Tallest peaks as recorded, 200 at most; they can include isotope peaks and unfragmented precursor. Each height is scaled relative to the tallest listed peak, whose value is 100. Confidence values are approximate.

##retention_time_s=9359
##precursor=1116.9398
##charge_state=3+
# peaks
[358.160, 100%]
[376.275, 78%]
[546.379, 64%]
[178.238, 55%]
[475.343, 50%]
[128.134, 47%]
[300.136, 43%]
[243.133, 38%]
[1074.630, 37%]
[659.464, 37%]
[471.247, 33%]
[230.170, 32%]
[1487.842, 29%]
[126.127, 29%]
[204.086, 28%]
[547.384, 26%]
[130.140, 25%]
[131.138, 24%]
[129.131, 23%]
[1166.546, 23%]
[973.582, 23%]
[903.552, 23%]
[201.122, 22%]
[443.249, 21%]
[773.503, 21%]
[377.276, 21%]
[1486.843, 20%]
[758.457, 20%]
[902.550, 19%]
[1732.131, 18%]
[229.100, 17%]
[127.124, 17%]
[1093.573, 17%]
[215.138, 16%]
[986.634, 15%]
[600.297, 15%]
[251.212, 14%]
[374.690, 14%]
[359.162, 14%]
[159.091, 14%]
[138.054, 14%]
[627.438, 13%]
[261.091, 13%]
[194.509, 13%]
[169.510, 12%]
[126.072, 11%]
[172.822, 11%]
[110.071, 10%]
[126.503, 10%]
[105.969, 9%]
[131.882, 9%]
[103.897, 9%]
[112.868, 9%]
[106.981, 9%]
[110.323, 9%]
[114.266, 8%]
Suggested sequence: LEDILWSGLTDQHIQLPMAITAENLAVK(+229.16) (prob. 0.90)
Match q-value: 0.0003 | Protein: Acetyl-CoA acyltransferase 2 (ACAA2, A0ABI7Y556) | Neutral mass: 3347.798 Da
Assigned peaks: 376.28 y1, 475.34 y2, 546.38 y3, 659.46 y4, 773.50 y5, 902.55 y6, 973.58 y7, 1074.63 y8, 1486.84 y12, 243.13 b2, 358.16 b3, 471.25 b4, 215.14 a2, 443.25 a4, 229.10 internal PM, 300.14 internal PMA, 110.07 immonium H, 159.09 immonium W, 230.17 intact tag, 126.13 reporter ion, 127.12 reporter ion, 128.13 reporter ion, 129.13 reporter ion, 130.14 reporter ion, 131.14 reporter ion, 359.16 b3 M+1, 377.28 y1 M+1, 547.38 y3 M+1, 1487.84 y12 M+1

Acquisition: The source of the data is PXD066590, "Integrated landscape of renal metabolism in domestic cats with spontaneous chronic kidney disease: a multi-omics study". The sample derives from Felis catus. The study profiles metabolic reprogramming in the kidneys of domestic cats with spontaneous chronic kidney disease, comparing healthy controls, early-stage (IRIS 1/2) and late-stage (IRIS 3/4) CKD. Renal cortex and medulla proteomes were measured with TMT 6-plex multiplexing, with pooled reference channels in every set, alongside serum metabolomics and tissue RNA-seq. Sample conditions: material: kidney cortex. Cleaved with trypsin. Spectrometer: Orbitrap Fusion Lumos.